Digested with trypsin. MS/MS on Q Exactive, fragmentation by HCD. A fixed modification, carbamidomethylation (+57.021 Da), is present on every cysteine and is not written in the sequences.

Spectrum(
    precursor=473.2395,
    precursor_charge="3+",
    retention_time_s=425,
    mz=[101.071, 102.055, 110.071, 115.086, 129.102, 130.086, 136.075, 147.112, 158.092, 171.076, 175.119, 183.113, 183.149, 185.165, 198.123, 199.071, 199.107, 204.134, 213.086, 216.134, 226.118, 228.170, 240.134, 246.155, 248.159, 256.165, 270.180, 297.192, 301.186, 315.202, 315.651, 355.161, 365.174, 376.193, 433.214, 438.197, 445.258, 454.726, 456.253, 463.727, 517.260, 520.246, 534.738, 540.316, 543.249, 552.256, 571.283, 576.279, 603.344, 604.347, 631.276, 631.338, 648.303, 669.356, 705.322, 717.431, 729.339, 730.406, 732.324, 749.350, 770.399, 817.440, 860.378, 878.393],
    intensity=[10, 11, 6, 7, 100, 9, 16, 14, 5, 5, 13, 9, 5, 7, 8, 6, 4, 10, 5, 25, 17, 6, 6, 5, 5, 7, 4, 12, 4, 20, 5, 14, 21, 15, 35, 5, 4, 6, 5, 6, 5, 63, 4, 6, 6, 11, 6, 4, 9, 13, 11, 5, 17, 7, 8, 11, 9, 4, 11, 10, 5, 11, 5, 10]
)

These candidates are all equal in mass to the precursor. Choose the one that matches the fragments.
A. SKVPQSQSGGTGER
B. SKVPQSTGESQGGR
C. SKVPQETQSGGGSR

Answer: C

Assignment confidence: 99%
What each peak is: {"imm. Q": 101.071, "imm. E": 102.055, "y1-NH3": 158.092, "y1": 175.119, "b2-H2O": 198.123, "b2-NH3": 199.107, "b2": 216.134, "PQ internal": 226.118, "KV internal": 228.170, "b3-H2O": 297.192, "b3": 315.202, "y7-H2O 2+": 315.651, "PQE internal": 355.161, "y4": 376.193, "y5": 433.214, "y6": 520.246, "b5": 540.316, "y11-H2O 2+": 543.249, "y11 2+": 552.256, "y7-NH3": 631.276, "y7": 648.303, "b6": 669.356, "y8-NH3": 732.324, "y8": 749.350, "b7": 770.399, "y9-H2O": 860.378, "y9": 878.393}